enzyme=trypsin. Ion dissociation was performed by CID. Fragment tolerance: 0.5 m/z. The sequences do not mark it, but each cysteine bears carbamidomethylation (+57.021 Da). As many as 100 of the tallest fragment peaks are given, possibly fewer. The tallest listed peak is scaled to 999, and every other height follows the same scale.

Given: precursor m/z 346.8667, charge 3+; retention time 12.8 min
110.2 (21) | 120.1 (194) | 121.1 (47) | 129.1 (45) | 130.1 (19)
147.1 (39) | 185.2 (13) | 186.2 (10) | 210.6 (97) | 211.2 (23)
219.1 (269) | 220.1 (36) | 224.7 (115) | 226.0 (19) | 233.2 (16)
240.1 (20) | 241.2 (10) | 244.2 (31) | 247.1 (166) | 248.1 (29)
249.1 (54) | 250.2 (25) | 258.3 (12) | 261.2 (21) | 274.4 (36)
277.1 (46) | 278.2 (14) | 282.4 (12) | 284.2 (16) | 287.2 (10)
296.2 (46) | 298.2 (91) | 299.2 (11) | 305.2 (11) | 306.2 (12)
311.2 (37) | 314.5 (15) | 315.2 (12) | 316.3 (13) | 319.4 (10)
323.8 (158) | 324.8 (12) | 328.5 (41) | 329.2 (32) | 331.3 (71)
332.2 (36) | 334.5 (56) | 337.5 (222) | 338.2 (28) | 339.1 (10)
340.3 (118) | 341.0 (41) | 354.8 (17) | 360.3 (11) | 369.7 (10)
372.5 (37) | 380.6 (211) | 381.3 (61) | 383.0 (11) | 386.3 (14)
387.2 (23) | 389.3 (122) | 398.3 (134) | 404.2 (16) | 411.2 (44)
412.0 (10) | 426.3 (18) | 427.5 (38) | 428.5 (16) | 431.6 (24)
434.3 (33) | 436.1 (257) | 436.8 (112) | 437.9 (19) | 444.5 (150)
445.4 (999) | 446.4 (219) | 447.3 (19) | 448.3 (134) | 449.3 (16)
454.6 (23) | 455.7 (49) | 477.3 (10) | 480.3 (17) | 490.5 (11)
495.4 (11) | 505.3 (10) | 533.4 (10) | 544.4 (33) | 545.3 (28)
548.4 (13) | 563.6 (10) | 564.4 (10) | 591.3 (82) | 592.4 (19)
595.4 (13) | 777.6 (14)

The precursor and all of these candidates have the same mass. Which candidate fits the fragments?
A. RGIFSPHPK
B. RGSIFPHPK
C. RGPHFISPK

C, i.e. RGPHFISPK. Match counts for b and y ions: 7 for A, 8 for B and 14 for C.

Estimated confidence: almost certain
Ions assigned: imm H 110.2 | imm F 120.1 | y1 147.1 | b4^2+ 224.7 | y2 244.2 | y5^2+ 296.2 | b5^2+ 298.2 | b3 311.2 | y3 331.3 | b7-H2O^2+ 389.3 | b7^2+ 398.3 | y4 444.5 | b4 448.3 | b4 M+1 449.3 | y5 591.3 | y5 M+1 592.4